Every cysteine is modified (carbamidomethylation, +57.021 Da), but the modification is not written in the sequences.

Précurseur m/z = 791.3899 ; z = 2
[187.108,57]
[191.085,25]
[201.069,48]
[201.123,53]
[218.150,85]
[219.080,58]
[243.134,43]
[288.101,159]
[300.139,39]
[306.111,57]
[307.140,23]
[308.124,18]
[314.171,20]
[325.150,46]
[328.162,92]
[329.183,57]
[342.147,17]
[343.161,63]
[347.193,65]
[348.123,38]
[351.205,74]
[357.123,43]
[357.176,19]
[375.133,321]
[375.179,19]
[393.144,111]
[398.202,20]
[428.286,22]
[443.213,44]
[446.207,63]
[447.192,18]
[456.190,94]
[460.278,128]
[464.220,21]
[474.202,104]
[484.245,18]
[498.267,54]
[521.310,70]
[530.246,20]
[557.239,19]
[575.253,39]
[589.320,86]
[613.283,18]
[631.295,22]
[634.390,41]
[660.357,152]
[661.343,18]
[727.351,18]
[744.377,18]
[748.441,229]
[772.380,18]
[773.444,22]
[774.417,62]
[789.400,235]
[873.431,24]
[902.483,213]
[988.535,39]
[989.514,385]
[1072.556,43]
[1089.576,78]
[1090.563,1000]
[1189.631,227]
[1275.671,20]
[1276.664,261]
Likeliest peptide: SSMSVTSLEAELQ(deam)AK - firm, 99%
Monoisotopic mass: 1580.7604 Da; Mass error: +3.1 ppm; Explained intensity: 73%; Cleavages seen: 11 of 14; Protein: Sideroflexin-1 (SFXN1, Q9H9B4); Position in protein: 291-305; Residues whose order the peaks leave open: S1-M3, A14-K15
Ions assigned: 187.108 -> int SV | 191.085 -> int SM-CO | 201.069 -> int SM-H2O | 201.123 -> y2-NH3 | 218.150 -> y2 | 219.080 -> int SM | 243.134 -> int LE | 288.101 -> b3-H2O | 306.111 -> b3 | 314.171 -> int LEA | 329.183 -> y3-H2O | 347.193 -> y3 | 375.133 -> b4-H2O | 393.144 -> b4 | 443.213 -> int LEAE | 460.278 -> y4 | 474.202 -> b5-H2O | 575.253 -> b6-H2O | 589.320 -> y5 | 660.357 -> y6 | 772.380 -> y7-NH3 | 789.400 -> y7 | 902.483 -> y8 | 989.514 -> y9 | 1072.556 -> y10-H2O | 1090.563 -> y10 | 1189.631 -> y11 | 1276.664 -> y12

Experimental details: Material from Homo sapiens was analysed. Sample details: run type: fraction series; material: cell lysate tryptic digest; method: 2D SCX-RP UHPLC-MS/MS, short gradients; fraction: SCX 5 mM salt step. Digestion: trypsin. Tandem mass spectra were obtained by HCD.